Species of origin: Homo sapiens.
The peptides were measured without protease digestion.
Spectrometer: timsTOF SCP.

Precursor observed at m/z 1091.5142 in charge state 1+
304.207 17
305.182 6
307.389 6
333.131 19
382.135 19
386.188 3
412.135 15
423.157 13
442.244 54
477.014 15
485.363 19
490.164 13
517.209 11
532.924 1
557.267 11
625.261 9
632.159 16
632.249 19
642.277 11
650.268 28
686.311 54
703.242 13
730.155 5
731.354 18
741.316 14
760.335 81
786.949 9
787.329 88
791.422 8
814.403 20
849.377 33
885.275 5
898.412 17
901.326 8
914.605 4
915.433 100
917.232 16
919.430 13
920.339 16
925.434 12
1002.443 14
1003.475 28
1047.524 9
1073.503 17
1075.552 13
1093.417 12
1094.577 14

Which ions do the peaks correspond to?
305.182 -> y3, 442.244 -> y4, 557.267 -> y5, 686.311 -> y6, 849.377 -> y7, 650.268 -> b5, 787.329 -> b6, 915.433 -> b7, 1002.443 -> b8, 632.249 -> b5-H2O, 1073.503 -> precursor-H2O, 382.135 -> int(EDH)

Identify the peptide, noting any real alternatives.
LEYEDHKSA, probability 99%